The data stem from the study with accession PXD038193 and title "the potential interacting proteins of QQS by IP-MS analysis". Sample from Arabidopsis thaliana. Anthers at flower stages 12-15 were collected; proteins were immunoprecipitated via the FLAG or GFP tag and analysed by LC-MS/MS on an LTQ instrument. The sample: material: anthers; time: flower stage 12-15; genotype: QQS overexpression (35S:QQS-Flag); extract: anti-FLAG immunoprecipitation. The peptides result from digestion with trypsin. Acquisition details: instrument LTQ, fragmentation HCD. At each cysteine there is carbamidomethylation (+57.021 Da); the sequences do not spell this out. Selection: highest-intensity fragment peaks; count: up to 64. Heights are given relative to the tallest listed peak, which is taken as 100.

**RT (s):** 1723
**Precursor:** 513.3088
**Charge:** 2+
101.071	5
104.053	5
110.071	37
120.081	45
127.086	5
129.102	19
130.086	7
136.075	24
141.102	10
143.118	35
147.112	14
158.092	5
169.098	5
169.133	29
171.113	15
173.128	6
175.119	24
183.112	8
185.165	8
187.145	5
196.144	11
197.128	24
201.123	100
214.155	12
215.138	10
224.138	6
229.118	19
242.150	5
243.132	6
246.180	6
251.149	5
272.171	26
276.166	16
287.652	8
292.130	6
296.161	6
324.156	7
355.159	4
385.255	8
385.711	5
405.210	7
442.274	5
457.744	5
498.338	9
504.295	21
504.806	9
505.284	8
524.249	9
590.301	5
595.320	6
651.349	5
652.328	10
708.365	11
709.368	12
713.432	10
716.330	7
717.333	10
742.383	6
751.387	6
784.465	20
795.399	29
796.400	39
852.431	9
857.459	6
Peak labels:
- y1 +R, 175.12
- y2 +P, 272.17
- y3 +I, 385.26
- y4 +L, 498.34
- y6 +SQ, 713.43
- y7 +A, 784.47
- b2 +QL, 242.15
- y1-NH3, 158.09
- b2-H2O, 224.14
- b3-NH3, 296.16
- a1, 101.07
- a2, 214.16
Candidates, best first:
1) QLASQLIPR (confidence 0.99)
Chemical formula: C45H80N14O13; Calculated monoisotopic mass: 1024.6029 Da; Mass error: +0.1 ppm; Bonds covered: 6 of 8; Measured neutral mass: 1024.603 Da; Residues whose order the peaks leave open: Q1-L2, S4-Q5
Likely also present: DLSGFVETR (2+, m/z 512.26): b2 229.12, y2 276.17, y3 405.21, y5 651.35, y6 708.37, y7 795.40